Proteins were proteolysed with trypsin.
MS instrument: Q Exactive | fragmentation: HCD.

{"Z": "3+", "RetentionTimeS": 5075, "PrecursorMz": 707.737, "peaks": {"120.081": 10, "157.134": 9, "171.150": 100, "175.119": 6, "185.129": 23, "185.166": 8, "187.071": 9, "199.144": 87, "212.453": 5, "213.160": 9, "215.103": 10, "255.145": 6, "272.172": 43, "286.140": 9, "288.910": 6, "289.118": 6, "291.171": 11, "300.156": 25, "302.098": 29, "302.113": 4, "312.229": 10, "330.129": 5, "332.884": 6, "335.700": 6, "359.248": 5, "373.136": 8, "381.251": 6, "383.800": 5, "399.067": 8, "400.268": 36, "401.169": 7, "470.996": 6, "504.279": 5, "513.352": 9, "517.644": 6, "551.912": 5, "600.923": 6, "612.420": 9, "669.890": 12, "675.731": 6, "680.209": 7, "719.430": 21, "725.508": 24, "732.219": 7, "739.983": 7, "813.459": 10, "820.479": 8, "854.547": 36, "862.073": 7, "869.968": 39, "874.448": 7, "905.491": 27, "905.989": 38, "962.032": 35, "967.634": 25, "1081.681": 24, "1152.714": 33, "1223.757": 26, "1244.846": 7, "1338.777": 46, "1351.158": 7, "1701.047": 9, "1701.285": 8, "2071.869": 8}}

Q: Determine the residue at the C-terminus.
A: R, that is, arginine.

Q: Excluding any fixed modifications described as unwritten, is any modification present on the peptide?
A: The answer is no.

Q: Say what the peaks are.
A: 157.134 LA-CO internal; 171.150 a(2); 175.119 y(1); 185.129 LA internal; 185.166 VL-CO internal; 187.071 AD internal; 199.144 b(2); 213.160 VL internal; 215.103 DV internal; 255.145 y(2)-NH3; 272.172 y(2); 286.140 ADV internal; 300.156 LAD internal; 302.098 DAD internal; 312.229 b(3); 330.129 DVD internal; 373.136 ADAD internal; 400.268 y(3); 401.169 DADV internal; 513.352 y(4); 612.420 y(5); 669.890 y(12)++; 719.430 y(13)++; 725.508 y(6); 854.547 y(7); 869.968 y(16)++; 905.491 y(17)++; 905.989 y(17)++ 13C; 962.032 y(18)++; 967.634 y(8); 1081.681 y(9); 1152.714 y(10); 1223.757 y(11); 1338.777 y(12)

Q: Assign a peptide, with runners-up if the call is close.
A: VVLADADVDAANLELVLKPR
Est. probability: 0.99
Other candidates: none found

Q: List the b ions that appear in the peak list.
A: b2 and b3.

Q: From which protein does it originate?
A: (4Fe-4S)-binding protein (THSYN_19125, A0A2K8UB86), residues 35 to 54.